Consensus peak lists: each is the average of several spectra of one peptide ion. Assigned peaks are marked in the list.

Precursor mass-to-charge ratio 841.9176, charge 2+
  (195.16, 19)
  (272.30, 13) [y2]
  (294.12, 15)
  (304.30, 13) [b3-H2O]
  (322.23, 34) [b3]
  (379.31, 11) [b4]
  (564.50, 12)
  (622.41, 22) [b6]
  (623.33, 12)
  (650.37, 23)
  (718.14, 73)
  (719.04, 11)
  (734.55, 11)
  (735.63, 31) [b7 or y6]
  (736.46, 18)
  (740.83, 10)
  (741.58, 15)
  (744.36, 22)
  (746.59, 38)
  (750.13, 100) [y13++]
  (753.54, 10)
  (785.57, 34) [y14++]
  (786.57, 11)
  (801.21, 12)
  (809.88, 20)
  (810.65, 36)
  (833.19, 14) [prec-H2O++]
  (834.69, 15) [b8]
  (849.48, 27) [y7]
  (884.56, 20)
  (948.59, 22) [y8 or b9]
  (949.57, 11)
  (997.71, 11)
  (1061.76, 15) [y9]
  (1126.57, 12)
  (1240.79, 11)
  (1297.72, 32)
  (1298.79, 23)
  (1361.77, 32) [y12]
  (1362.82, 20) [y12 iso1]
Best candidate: IAHGNELVNSQM[Oxidation]TPR (confidence 99%)
Calculated mass: 1681.8206 Da | Share of listed intensity explained: 45%

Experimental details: Organism: Zea mays. For these spectra the fragmentation method was HCD. Fragments were measured at unit resolution, so match them within 0.5 m/z.